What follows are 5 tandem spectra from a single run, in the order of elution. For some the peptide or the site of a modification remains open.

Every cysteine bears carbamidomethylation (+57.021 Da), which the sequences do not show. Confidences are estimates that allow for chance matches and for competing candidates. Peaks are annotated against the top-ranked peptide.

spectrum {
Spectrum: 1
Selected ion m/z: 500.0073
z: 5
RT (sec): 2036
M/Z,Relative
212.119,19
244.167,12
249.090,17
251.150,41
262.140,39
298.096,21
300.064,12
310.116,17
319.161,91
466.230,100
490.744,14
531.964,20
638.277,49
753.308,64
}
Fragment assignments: {"y2 +DK": 262.14, "y3 +G": 319.16, "y4 +F": 466.23, "y6 +GD": 638.28, "y7 +N[+0.9840]": 753.31, "y9^2 +VK": 490.74, "a2": 249.09, "int. LH": 251.15, "int. CH": 298.10}
Call: M[+15.9949]ECCGVCHTDLHVKN[+0.9840]GDFGDK [leaning, 80%]
Observed mass: 2495.000 Da

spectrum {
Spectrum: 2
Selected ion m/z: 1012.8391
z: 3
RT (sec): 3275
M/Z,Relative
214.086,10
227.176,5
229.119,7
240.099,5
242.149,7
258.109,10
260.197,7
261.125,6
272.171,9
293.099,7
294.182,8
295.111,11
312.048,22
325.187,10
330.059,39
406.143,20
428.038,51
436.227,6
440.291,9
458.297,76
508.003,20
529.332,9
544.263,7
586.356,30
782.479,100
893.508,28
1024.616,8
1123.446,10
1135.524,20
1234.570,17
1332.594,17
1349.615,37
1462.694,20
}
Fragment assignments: {"y2 +LK": 260.20, "y4 +PT": 458.30, "y5 +A": 529.33, "y6 +G": 586.36, "y8 +PV": 782.48, "b2 +II": 227.18, "b11": 1135.52, "b12 +V": 1234.57, "b13 +D": 1349.62, "b14 +I": 1462.69, "y4-H2O": 440.29, "y9-NH3": 893.51, "b13-NH3": 1332.59, "int. DI": 229.12, "int. QE-H2O": 240.10, "int. IQ": 242.15, "int. QE": 258.11, "int. M[+15.9949]I": 261.13, "int. FM[+15.9949]": 295.11, "int. QPV": 325.19}
Call: IINGGEHADNNVDIQEFM[+15.9949]IQPVGAPTLK [fairly confident, 90%]
Elemental formula: C132H210N36O44S; Backbone bonds with an ion: 10 of 27; From protein: Enolase (eno, A6TD53); Observed mass: 3035.495 Da

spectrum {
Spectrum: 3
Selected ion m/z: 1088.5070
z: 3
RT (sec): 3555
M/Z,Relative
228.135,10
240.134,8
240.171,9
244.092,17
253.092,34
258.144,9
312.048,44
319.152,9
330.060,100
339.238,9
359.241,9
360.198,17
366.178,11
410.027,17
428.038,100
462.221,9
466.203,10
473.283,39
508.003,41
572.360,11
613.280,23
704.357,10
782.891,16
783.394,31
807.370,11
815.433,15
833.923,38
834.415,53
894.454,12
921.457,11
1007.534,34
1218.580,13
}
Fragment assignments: {"y3 +ANR": 360.20, "y4 +L": 473.28, "y5 +V": 572.36, "y7 +NE": 815.43, "b4": 466.20, "b5 +F": 613.28, "b8 +PLA": 894.45, "b9 +I": 1007.53, "b3-H2O": 319.15}
Call: HAQEFPLAIWQTGSGTQSN[+0.9840]M[+15.9949]NMNEVLANR isolated at M+2 [tentative, 40%]; alternatively HAQEFPLAIWQTGSGTQSNM[+15.9949]N[+0.9840]MNEVLANR isolated at M+2 [doubtful, 20%]; alternatively HAQEFPLAIWQ[+0.9840]TGSGTQSNM[+15.9949]NMNEVLANR isolated at M+2 [doubtful, 10%]; alternatively HAQEFPLAIWQTGSGTQ[+0.9840]SNM[+15.9949]NMNEVLANR isolated at M+2 [doubtful, 10%]
Observed mass: 3262.499 Da (M+2 peak)

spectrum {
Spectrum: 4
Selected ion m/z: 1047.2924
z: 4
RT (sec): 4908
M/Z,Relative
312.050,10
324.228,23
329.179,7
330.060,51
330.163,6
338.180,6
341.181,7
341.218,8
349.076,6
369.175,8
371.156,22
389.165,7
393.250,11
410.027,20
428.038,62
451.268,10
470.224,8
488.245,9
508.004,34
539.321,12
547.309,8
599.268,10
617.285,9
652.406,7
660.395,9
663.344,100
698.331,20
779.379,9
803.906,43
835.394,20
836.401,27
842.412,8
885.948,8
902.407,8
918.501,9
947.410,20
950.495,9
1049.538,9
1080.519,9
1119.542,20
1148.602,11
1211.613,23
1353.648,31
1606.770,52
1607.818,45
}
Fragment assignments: {"y5": 547.31, "y6 +I": 660.40, "y10": 1119.54, "y12 +SF": 1353.65, "y15 +PGV": 1606.77, "y15^2": 803.91, "b4": 389.17, "b5 +V": 488.25, "b6 +E": 617.29, "b4-H2O": 371.16, "b5-H2O": 470.22, "b6-H2O": 599.27, "b7-H2O": 698.33, "int. ILP": 324.23, "int. LSQ": 329.18, "int. PGVS": 341.18, "int. PLLSQ": 539.32, "int. PLLSQI": 652.41}
Call: SATEVEVPVIGGHS[+79.9663]GVTILPLLSQIPGVSFSDQEIADLTK isolated at M+2 [doubtful, 25%]; alternatively SATEVEVPVIGGHSGVT[+79.9663]ILPLLSQIPGVSFSDQEIADLTK isolated at M+2 [doubtful, 15%]; alternatively SATEVEVPVIGGHSGVTILPLLS[+79.9663]QIPGVSFSDQEIADLTK isolated at M+2 [doubtful, 15%]
The peaks do not settle the modification site.
Observed mass: 4185.140 Da (M+2 peak)

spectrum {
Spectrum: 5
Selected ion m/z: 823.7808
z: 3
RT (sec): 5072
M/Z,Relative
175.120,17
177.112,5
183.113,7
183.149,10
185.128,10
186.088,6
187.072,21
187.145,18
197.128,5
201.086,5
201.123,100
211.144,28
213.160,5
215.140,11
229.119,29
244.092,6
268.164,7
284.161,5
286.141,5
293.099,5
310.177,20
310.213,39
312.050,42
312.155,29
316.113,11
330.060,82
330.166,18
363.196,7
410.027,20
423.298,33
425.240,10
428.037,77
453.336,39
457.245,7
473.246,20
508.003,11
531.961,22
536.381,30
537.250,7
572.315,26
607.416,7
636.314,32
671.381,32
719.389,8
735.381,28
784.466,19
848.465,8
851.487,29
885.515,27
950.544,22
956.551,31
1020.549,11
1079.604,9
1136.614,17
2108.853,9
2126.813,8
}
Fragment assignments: {"y1 +R": 175.12, "y4 +NTM[+15.9949]": 537.25, "y5 +V": 636.31, "y6 +V": 735.38, "y7 +L": 848.47, "y9 +AT": 1020.55, "b2 +PL": 211.14, "b3 +V": 310.21, "b4 +I": 423.30, "b5 +I": 536.38, "b6 +A": 607.42, "b8 +ED": 851.49, "b10 +VE": 1079.60, "b11 +G": 1136.61, "y4-CH4SO": 473.25, "y5-CH4SO": 572.32, "y6-CH4SO": 671.38, "y7-CH4SO": 784.47, "y8-CH4SO": 885.52, "y9-CH4SO": 956.55, "a2": 183.15, "int. VEG": 286.14, "int. AED": 316.11}
Call: PLVIIAEDVEGEALATLVVNTM[+15.9949]R [confident, 99%]
Elemental formula: C108H185N27O36S; Backbone bonds with an ion: 14 of 22; Observed mass: 2468.321 Da

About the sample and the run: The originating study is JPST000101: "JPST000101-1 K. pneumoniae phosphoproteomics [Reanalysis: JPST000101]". The sample derives from Klebsiella pneumoniae. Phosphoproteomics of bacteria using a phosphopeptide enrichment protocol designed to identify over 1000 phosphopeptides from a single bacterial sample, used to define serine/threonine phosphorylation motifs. The sample: extract: phosphopeptide enrichment. Digest: trypsin. Note that the instrument was TripleTOF 5600.